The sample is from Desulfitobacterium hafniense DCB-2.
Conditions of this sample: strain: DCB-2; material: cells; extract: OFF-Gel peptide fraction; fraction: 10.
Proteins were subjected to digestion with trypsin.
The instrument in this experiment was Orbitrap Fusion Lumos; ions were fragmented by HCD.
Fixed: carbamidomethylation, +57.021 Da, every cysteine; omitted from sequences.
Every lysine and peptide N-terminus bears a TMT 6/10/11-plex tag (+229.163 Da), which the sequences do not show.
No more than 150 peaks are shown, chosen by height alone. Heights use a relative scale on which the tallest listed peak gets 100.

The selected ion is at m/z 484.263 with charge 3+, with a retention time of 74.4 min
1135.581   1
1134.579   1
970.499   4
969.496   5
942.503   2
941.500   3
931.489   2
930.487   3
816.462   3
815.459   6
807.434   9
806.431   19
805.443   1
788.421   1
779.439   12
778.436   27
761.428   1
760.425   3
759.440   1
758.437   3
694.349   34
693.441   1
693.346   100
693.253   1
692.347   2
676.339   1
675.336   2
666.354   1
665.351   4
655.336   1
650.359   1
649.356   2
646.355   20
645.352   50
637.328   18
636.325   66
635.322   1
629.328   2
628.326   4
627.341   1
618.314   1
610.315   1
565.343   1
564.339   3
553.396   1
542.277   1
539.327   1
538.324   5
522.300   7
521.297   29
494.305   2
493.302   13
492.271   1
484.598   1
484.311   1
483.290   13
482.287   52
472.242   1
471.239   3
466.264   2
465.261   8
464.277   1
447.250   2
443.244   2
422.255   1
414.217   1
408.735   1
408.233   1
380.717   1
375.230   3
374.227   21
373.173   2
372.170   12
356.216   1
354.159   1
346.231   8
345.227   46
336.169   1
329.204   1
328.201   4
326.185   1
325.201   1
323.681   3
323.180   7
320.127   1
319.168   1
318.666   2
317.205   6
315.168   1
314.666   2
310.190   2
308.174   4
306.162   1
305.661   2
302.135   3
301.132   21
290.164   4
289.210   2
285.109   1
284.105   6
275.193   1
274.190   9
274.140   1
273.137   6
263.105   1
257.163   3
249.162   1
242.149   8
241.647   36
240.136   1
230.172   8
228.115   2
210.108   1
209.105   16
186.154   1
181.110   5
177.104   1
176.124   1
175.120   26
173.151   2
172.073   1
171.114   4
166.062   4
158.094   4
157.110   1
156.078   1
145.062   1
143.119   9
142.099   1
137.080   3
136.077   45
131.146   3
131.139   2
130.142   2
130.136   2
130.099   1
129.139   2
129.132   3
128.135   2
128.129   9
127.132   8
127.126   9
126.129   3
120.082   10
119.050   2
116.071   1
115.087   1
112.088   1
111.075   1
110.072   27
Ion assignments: b5 693.346, b4 636.325, y4 482.287, y5 645.352, y3 345.227, immonium Y 136.077, y4++ 241.647, b5 isotope 694.349, b3 521.297, immonium H 110.072, a6 778.436, y1 175.120, internal YH 301.132, b2 374.227, y5 isotope 646.355, b6 806.431, b4 isotope 637.328, internal HA 209.105, a3 493.302, y4 isotope 483.290, a6 isotope 779.439, internal YHA 372.170, immonium F 120.082, internal GI-CO 143.119, b6 isotope 807.434, reporter 127.126, y2 274.190, reporter 128.129, reporter 127.132, y4-NH3 465.261, y4++ isotope 242.149, y3 isotope 346.231, tag ion 230.172, y5++ 323.180, b3 isotope 522.300, b1 317.205, internal YH-CO 273.137, y7 815.459, b7 969.496, internal HA-CO 181.110, y1-NH3 158.094, y3-NH3 328.201, internal HAV 308.174, a5 665.351, y5-NH3 628.326, b7 isotope 970.499, internal GI 171.114, reporter 131.146, immonium Y isotope 137.080, internal GIYH 471.239, y7 isotope 816.462, y5++ isotope 323.681, y8 930.487, reporter 126.129, y6 758.437, internal YH isotope 302.135, reporter 129.132, a7 941.500, y2-NH3 257.163, b2 isotope 375.230, a3 isotope 494.305, reporter 130.142, reporter 128.135, a1 289.210, reporter 131.139, reporter 130.136, internal YHA isotope 373.173, y8 isotope 931.489, b5-H2O 675.336, y4-NH3 isotope 466.264, reporter 129.139, a7 isotope 942.503, y5-NH3++ 314.666, y5-NH3 isotope 629.328, a5 isotope 666.354, y6 isotope 759.440, y1 isotope 176.124, immonium H isotope 111.075, internal FD 263.105, b6-H2O 788.421, internal HA isotope 210.108, b4-H2O 618.314, y7++ 408.233, internal GFD 320.127, immonium R-NH3 112.088, y2 isotope 275.193, internal YH-CO isotope 274.140, y4-H2O 464.277, internal IYH 414.217, y5-NH3++ isotope 315.168, y10 isotope 1135.581, internal GIYH isotope 472.242, y7++ isotope 408.735, y1-H2O 157.110, b5-H2O isotope 676.339, b2-H2O 356.216, y3-NH3 isotope 329.204, y10 1134.579
Candidate: SGFDGIYHAVR
Estimated probability: 99%
PTMs: only the fixed ones
Molecular formula: C63[13C]4H100N17[15N]O18
Bonds covered: 10 of 10
Source protein: Radical SAM domain protein (Dhaf_1926, B8FR51)
Residues: 159-169
Species: Desulfitobacterium hafniense
Measured neutral mass: 1449.767 Da